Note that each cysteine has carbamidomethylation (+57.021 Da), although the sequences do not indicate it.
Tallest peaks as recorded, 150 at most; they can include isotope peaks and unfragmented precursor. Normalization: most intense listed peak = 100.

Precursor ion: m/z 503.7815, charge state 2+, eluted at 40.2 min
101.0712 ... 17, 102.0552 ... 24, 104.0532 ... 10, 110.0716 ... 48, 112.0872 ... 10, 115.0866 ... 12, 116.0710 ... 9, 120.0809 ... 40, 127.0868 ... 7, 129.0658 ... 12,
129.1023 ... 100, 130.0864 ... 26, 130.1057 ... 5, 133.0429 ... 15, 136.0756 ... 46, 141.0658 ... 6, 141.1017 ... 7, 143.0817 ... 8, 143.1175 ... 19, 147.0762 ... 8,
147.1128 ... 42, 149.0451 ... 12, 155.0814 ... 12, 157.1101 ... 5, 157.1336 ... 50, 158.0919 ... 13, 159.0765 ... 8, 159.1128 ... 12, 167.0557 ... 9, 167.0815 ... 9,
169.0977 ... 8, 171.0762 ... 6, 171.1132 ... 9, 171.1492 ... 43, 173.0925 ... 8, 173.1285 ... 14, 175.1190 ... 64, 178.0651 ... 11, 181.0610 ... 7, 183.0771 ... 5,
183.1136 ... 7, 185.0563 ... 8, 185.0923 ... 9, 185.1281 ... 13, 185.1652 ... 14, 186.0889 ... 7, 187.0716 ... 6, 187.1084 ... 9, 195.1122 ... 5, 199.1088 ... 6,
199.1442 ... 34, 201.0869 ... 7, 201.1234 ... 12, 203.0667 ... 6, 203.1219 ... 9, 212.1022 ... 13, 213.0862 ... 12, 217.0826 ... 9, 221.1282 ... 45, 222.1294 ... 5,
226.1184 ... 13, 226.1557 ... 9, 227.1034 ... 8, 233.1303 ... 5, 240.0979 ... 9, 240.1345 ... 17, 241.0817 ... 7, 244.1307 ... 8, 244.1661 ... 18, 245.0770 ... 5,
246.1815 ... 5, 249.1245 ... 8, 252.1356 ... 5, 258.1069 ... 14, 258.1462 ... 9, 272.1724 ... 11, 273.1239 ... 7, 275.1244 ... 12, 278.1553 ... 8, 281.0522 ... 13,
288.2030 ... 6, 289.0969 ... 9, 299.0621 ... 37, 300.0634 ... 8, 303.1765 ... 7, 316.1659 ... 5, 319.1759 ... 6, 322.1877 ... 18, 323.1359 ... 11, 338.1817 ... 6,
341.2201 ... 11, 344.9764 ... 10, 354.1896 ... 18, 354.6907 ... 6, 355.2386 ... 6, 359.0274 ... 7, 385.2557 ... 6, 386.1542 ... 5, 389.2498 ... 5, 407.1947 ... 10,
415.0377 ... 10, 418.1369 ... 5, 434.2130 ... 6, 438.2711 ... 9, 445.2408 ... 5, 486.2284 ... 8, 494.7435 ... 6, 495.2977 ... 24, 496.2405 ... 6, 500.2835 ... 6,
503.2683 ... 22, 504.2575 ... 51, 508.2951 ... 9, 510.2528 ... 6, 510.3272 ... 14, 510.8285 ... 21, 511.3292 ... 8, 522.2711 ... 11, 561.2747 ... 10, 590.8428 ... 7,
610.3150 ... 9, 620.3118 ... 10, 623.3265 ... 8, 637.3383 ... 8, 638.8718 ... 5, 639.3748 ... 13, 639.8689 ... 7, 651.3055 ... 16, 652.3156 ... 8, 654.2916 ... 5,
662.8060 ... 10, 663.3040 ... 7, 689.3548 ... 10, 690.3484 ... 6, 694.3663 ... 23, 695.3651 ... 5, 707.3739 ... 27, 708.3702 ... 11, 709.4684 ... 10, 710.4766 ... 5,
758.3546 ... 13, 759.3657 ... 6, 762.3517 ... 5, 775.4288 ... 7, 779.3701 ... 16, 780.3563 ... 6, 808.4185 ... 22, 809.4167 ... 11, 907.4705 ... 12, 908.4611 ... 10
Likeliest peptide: VVTPDGPPPK, 0.99
Chemical formula: C46H75N11O14
Backbone bonds with an ion: 8 of 9
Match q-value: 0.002
Protein: Uncharacterized protein (DPMN_133483, A0A9D4G087)
Residues: 154-163
Specificity: one end was not made by the enzyme
Marked peaks: y1-H2O 129.1023 | y1-NH3 130.0864 | y1-H2O iso1 130.1057 | y1 147.1128 | a2 171.1492 | b2 199.1442 | y2-H2O 226.1557 | y2 244.1661 | y3 341.2201 | y7(2+) 354.1896 | y7(2+) iso1 354.6907 | y4 438.2711 | y9-H2O(2+) 445.2408 | y5 495.2977 | y6 610.3150 | y7-H2O 689.3548 | y7-NH3 690.3484 | y7 707.3739 | y8 808.4185 | y8 iso1 809.4167

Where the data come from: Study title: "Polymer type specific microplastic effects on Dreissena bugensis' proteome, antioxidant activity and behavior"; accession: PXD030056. The sample was obtained from Dreissena rostriformis bugensis. Digestive gland lysed in urea/thiourea/CHAPS buffer, sonicated, reduced, alkylated and trypsin-digested in solution; nano-LC on PepMap C18 (50 cm) with 170 min gradient; Q Exactive HF-X data-dependent acquisition, top 15. Conditions of this sample: material: digestive gland. Proteins were cut into peptides with trypsin. The measurements were made on Q Exactive HF-X.